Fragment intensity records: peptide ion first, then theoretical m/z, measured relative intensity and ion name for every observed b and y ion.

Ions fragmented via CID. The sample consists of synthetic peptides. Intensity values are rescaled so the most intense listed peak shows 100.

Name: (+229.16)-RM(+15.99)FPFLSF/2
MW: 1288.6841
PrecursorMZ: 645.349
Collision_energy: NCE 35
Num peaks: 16
253.118 19 y2
366.202 3 y3
386.271 7 b1
389.218 2 b4^2+
462.752 36 b5^2+
513.271 5 y4
519.294 75 b6^2+
533.307 5 b2
562.810 100 b7^2+
610.324 15 y5
680.375 14 b3
757.392 8 y6
904.427 1 y7
924.496 11 b5
1037.580 12 b6
1124.612 2 b7

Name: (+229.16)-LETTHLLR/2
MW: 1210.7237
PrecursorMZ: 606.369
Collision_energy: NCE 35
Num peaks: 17
175.119 11 y1
288.203 5 y2
343.254 19 b1
401.287 6 y3
406.229 100 b5^2+
462.771 54 b6^2+
472.297 36 b2
519.313 26 b7^2+
538.346 13 y4
573.345 53 b3
639.394 10 y5
674.392 38 b4
740.441 48 y6
811.451 39 b5
869.484 49 y7
924.535 43 b6
1037.619 49 b7

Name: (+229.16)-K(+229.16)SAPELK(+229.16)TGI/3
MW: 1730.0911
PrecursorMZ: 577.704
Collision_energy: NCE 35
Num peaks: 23
294.218 10 b1^2+
324.218 30 y4^2+
337.734 39 b2^2+
373.252 100 b3^2+
421.779 7 b4^2+
486.300 55 b5^2+
493.808 34 y7^2+
529.326 6 y8^2+
542.842 27 b6^2+
572.842 3 y9^2+
587.428 4 b1
647.429 27 y4
674.460 7 b2
721.471 21 b7^2+
745.497 19 b3
760.513 30 y5
800.505 3 b9^2+
889.556 6 y6
971.593 4 b5
986.608 72 y7
1057.646 6 y8
1084.677 3 b6
1144.677 7 y9

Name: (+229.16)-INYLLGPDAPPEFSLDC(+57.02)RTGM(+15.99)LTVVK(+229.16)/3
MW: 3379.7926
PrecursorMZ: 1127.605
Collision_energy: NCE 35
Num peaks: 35
343.254 6 b1
376.276 18 y1
457.297 12 b2
475.344 18 y2
574.413 12 y3
620.361 35 b3
675.460 6 y4
705.394 94 y10^2+
733.445 59 b4
788.544 12 y5
846.529 94 b5
862.965 6 y13^2+
903.550 59 b6
936.500 24 y14^2+
992.601 6 y7
1049.547 12 y16^2+
1093.649 18 y8
1098.074 41 y17^2+
1115.630 82 b8
1133.592 47 y18^2+
1144.583 12 b18^2+
1186.667 41 b9
1191.106 6 y19^2+
1239.632 59 y20^2+
1268.143 100 y21^2+
1283.720 6 b10
1324.685 59 y22^2+
1380.772 12 b11
1409.781 18 y10
1453.735 18 b24^2+
1462.759 12 y24^2+
1503.269 24 b25^2+
1509.815 12 b12
1519.780 24 y25^2+
1972.026 35 b16

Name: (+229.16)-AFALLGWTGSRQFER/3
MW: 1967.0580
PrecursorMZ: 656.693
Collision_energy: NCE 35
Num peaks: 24
301.207 6 b1
304.162 1 y2
440.225 2 y7^2+
448.276 6 b2
451.230 3 y3
490.749 4 y8^2+
519.313 18 b3
579.289 7 y4
583.789 3 y9^2+
612.299 6 y10^2+
632.397 36 b4
668.841 4 y11^2+
695.396 11 b11^2+
725.383 5 y12^2+
745.481 23 b5
759.425 7 b12^2+
760.902 13 y13^2+
802.502 34 b6
832.959 16 b13^2+
834.436 32 y14^2+
879.443 2 y7
897.480 100 b14^2+
988.582 3 b7
1089.629 2 b8

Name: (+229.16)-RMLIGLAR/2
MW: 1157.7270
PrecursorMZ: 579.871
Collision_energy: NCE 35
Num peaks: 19
175.119 26 y1
246.156 3 y2
359.240 3 y3
372.244 5 b4^2+
386.271 31 b1
387.239 5 y7^2+
400.754 8 b5^2+
416.262 10 y4
457.296 23 b6^2+
492.815 56 b7^2+
517.312 8 b2
529.346 13 y5
630.396 10 b3
642.430 15 y6
743.480 8 b4
773.470 72 y7
800.501 5 b5
913.585 15 b6
984.623 100 b7

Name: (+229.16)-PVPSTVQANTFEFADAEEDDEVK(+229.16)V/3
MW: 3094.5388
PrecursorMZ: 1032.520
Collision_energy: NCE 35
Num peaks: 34
426.291 64 b2
475.344 96 y2
574.413 20 y3
596.301 8 y8^2+
610.376 8 b4
689.333 8 y10^2+
703.455 12 y4
711.424 8 b5
798.386 8 y12^2+
810.492 40 b6
818.482 24 y5
862.907 12 y13^2+
933.509 36 y6
936.441 16 y14^2+
938.551 100 b7
986.965 32 y15^2+
1009.588 60 b8
1043.986 8 y16^2+
1062.552 32 y7
1079.505 8 y17^2+
1123.631 16 b9
1143.534 8 y18^2+
1191.594 28 y8
1224.679 32 b10
1243.592 8 y20^2+
1262.631 16 y9
1335.635 4 y22^2+
1371.747 32 b11
1377.658 12 y10
1500.790 16 b12
1647.858 16 b13
1718.895 16 b14
1833.922 8 b15
1904.959 8 b16

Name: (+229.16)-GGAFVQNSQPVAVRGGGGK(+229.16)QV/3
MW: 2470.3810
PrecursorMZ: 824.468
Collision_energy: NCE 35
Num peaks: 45
287.192 3 b1
330.716 3 y4^2+
344.213 6 b2
387.737 8 y6^2+
415.250 17 b3
416.248 4 y7^2+
494.298 3 y8^2+
543.833 3 y9^2+
562.319 48 b4
579.351 7 y10^2+
603.403 4 y3
628.885 1 y11^2+
660.424 7 y4
661.387 42 b5
677.412 44 y12^2+
717.446 4 y5
741.441 10 y13^2+
774.467 11 y6
784.957 45 y14^2+
789.446 34 b6
831.489 24 y7
841.979 20 y15^2+
849.468 3 b15^2+
903.489 15 b7
906.008 39 y16^2+
935.000 1 b18^2+
955.542 25 y17^2+
987.590 7 y8
990.521 11 b8
1029.076 27 y18^2+
1064.595 10 y19^2+
1086.658 4 y9
1093.106 17 y20^2+
1113.629 4 b19^2+
1118.579 31 b9
1157.695 100 y10
1256.764 3 y11
1314.700 6 b11
1353.816 21 y12
1385.737 4 b12
1481.875 1 y13
1484.806 3 b13
1568.907 1 y14
1682.950 3 y15
1811.009 1 y16

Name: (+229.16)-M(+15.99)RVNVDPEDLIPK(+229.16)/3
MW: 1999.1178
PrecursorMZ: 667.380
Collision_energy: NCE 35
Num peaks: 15
237.168 2 y2^2+
376.276 5 y1
377.206 4 b1
472.287 5 y6^2+
473.328 96 y2
480.760 100 b6^2+
586.413 7 y3
593.808 5 b8^2+
651.321 38 b9^2+
699.497 18 y4
707.864 42 b10^2+
764.406 67 b11^2+
814.524 4 y5
960.513 5 b6
1040.619 64 y7